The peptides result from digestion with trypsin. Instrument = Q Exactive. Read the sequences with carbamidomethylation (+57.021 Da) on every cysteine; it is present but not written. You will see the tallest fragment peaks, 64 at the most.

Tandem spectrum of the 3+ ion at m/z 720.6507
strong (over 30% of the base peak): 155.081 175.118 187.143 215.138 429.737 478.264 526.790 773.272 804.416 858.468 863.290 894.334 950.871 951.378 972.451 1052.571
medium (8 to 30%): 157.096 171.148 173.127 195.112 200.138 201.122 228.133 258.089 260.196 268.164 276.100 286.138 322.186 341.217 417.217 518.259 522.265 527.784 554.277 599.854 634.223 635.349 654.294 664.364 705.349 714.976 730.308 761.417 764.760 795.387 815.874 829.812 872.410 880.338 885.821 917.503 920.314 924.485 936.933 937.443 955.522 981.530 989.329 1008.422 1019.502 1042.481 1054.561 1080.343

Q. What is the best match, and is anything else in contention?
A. SDRCDNDGCVNHDLELLK
Conf.: confident, 99%

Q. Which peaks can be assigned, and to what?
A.
y3++	187.143
y2	260.196
b5	634.223
precursor-NH3+++	714.976
b13-NH3++	764.760
b13++	773.272
b14++	829.812
b7	863.290
b15-NH3++	885.821
b15++	894.334
b8	920.314
b16++	950.871
b16++ 13C	951.378
y8	981.530
b9	1080.343

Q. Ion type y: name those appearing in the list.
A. y2, y3 and y8.

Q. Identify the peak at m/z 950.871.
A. What appears at m/z 950.871 is b16++, namely the first 16 residues (SDRCDNDGCVNHDLEL), charge 2+.

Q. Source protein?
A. Probable E3 ubiquitin-protein ligase ARI5 (si:ch211-212k18.15, A0A671V2J0), residues 193 to 210.

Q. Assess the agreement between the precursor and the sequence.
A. theoretical_mz=720.6530; error=-3.2 ppm.